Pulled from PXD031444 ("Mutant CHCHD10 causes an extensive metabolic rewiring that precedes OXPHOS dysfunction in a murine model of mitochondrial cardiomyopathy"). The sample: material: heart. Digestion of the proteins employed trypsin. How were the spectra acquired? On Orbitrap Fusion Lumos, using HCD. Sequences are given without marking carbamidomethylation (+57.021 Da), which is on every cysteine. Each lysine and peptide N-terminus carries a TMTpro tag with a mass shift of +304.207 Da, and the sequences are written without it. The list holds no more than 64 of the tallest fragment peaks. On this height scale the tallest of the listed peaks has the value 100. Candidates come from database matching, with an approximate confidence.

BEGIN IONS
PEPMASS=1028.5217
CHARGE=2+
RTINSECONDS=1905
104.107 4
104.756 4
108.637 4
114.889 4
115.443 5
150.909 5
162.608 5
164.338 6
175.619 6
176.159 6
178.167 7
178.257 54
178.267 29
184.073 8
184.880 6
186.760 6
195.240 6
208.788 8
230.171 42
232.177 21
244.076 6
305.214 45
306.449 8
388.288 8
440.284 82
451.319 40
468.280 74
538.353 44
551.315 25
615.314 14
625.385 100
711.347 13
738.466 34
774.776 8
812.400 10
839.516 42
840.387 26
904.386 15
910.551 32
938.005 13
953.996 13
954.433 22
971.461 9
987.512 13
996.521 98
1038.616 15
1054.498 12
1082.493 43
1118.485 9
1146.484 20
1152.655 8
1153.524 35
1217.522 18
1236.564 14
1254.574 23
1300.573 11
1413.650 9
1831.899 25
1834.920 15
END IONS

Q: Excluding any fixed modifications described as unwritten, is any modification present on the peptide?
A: Yes. Modification list: oxidation on M2.

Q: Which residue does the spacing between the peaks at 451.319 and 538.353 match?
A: For a gap of 87.034, the match is serine (S), with residue mass 87.032.

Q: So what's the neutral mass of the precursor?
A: That works out to 2055.029 Da: (m/z − 1.00728) × 2.

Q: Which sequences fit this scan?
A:
  YM[Oxidation]CENQATISSK | 0.99

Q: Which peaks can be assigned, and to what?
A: y3 at 625.39, parent-64^2 at 996.52, a1 at 440.28, b1 at 468.28, cleaved tag at 305.21, y2 at 538.35, b6-64 at 1082.49, y5 at 839.52, y1 at 451.32, b7-64 at 1153.52, y4 at 738.47, y6 at 910.55, b4-64 at 840.39, b2-64 at 551.32, b8-64 at 1254.57, b5-64 at 954.43, b6 at 1146.48, b7 at 1217.52, y7 at 1038.62, b4 at 904.39, b2 at 615.31, b3-64 at 711.35, b8-18 at 1300.57, b9-18 at 1413.65, y8 at 1152.66

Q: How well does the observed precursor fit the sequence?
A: With a calculated m/z of 1028.5204, the error comes to +1.3 ppm.

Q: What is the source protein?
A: Albumin (Alb, P07724), residues 287 to 298.

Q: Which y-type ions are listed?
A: y1, y2, y3, y4, y5, y6, y7 and y8.